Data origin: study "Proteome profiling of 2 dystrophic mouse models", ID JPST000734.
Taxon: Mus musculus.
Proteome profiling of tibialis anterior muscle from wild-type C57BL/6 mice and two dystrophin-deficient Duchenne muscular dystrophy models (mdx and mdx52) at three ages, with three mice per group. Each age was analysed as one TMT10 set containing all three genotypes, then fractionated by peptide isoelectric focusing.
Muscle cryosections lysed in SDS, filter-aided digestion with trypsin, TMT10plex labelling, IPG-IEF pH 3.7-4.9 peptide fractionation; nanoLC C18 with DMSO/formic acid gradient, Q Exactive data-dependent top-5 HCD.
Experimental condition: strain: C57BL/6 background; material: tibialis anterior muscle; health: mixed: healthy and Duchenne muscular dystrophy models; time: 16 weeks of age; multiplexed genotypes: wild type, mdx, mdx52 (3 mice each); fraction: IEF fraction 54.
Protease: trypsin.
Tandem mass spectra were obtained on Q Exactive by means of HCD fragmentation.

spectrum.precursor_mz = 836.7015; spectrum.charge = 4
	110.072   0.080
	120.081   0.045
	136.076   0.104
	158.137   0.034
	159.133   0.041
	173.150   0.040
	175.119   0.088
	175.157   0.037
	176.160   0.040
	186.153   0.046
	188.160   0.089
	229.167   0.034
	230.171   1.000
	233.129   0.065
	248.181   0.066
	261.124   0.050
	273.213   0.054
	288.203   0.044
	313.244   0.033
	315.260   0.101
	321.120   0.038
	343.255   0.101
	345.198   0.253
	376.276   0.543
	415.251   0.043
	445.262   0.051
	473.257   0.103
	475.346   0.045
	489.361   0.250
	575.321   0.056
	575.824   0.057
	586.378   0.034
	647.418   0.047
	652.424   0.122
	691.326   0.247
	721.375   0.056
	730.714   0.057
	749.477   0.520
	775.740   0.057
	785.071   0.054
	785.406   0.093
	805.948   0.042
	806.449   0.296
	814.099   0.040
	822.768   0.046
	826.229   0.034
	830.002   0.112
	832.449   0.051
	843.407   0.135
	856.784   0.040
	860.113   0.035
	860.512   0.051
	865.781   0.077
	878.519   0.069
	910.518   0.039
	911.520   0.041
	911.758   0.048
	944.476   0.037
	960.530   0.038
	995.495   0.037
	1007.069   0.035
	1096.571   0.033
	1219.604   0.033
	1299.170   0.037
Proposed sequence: [+229.1629]-DQW[+31.9898]TK[+229.1629]YEEDK[+229.1629]FYLEPYLK[+229.1629] - strong, 90%
Formula: C146[13C]16H239N27[15N]4O44; Intensity explained: 67%; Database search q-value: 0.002; Protein match: Cytochrome b-c1 complex subunit 7 (Uqcrb, Q9D855); Observed mass: 3342.777 Da; Order not shown by the fragments: T4-K5, Y6-E7, E8-D9, K10-F11
Peak assignments: {"376.28": "y_1", "489.36": "y_2", "652.42": "y_3", "749.48": "y_4", "878.52": "y_5", "830.00": "y_9^2+", "345.20": "b_1", "473.26": "b_2", "691.33": "b_3", "575.32": "b_5^2+", "721.38": "b_7^2+", "843.41": "b_9^2+", "730.71": "b_11^3+", "785.07": "b_12^3+", "822.77": "b_13^3+", "865.78": "b_14^3+", "860.51": "y_5-18", "445.26": "a_2", "832.45": "precursor-17^4+", "233.13": "internal-PY-28", "261.12": "internal-PY", "120.08": "imm. F", "136.08": "imm. Y", "230.17": "tag ion", "575.82": "b_5^2+ isotope", "785.41": "b_12^3+ isotope"}